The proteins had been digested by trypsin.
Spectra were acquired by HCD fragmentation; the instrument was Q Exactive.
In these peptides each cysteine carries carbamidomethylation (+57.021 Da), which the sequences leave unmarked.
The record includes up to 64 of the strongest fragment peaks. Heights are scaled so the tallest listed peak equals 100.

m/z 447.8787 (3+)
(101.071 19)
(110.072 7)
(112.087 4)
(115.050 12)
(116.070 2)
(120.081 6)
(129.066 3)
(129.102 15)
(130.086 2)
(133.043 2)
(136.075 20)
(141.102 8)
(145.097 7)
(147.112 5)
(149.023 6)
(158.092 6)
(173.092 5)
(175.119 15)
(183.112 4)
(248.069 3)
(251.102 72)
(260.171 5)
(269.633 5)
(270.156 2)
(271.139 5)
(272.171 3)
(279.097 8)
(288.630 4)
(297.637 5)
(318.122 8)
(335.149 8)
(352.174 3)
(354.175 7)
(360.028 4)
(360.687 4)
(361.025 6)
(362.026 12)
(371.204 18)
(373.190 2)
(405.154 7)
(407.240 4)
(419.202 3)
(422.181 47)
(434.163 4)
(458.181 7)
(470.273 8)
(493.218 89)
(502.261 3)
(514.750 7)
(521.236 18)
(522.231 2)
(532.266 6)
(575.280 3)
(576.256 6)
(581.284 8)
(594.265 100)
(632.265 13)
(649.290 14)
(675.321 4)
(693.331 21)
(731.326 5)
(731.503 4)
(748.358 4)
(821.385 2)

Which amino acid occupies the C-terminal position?
It is arginine (R).

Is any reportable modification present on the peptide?
Yes, as follows: a diglycine remnant of ubiquitin on K3.

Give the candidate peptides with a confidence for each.
DYK[GG]QVTASCR
Estimated confidence: very high

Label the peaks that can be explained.
101.071 is imm Q | 112.087 is imm R-NH3 | 133.043 is imm C(cam) | 136.075 is imm Y | 145.097 is internal TA-CO | 158.092 is y_1-NH3 | 173.092 is internal TA | 175.119 is y_1 | 248.069 is internal SC | 251.102 is a_2 | 279.097 is b_2 | 288.630 is y_5-H2O(2+) | 297.637 is y_5(2+) | 318.122 is y_2-NH3 | 335.149 is y_2 | 371.204 is internal K[GG]Q | 405.154 is y_3-NH3 | 422.181 is y_3 | 470.273 is internal K[GG]QV | 493.218 is y_4 | 521.236 is b_3 | 532.266 is y_8(2+) | 576.256 is y_5-H2O | 594.265 is y_5 | 632.265 is b_4-NH3 | 649.290 is b_4 | 675.321 is y_6-H2O | 693.331 is y_6 | 731.326 is b_5-NH3 | 748.358 is b_5 | 821.385 is y_7

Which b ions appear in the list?
b2, b3, b4 and b5.

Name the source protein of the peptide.
Ankyrin repeat and BTB/POZ domain-containing protein 1 (Abtb1, Q99LJ2), residues 87 to 96 (other genes whose proteins hold it: 1).

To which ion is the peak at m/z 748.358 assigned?
That's b_5 at m/z 748.358, in other words the first 5 residues (DYKQV), charge 1+.